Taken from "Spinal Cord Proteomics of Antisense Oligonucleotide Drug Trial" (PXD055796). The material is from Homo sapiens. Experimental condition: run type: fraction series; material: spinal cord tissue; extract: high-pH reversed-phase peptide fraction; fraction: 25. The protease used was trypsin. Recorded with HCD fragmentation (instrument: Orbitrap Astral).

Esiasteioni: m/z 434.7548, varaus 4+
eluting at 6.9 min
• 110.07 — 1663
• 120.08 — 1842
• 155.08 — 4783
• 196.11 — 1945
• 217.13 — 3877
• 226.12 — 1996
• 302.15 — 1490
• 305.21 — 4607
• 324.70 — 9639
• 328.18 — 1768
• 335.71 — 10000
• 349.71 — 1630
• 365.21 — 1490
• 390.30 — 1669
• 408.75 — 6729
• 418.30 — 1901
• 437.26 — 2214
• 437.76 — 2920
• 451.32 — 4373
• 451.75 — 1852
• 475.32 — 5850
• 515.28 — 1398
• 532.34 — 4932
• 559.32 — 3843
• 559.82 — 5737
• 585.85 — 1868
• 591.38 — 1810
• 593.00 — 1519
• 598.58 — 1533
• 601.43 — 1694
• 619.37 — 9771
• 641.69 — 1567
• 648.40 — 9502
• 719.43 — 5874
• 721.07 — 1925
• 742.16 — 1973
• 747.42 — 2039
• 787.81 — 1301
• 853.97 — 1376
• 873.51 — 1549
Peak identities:
451.32 y1+ +K[TMTpro]
591.38 y3+ +T[Dehydrated]G
648.40 y4+ +G
324.70 y4++
719.43 y5+ +A
408.75 y6++ +P
873.51 y7+ +G
437.26 y7++
559.32 y9++ +PF
475.32 b2+ +[TMTpro]-LG
532.34 b3+ +G
619.37 b4+ +S
390.30 a1+
155.08 internal GP
226.12 internal GPA
302.15 internal PFG
120.08 Imm-F
305.21 whole tag
Likeliest peptide: [TMTpro]-LGGSPFGPAGT[Dehydrated]GK[TMTpro]
Certainty: 85%
Chemical formula: C67[13C]14H128N16[15N]4O21
Intensity explained: 61%
Bond coverage: 9 of 12
Protein's organism: Homo sapiens
Measured neutral mass: 1734.990 Da
Order not shown by the fragments: L1-G2, P5-F6, T11-G12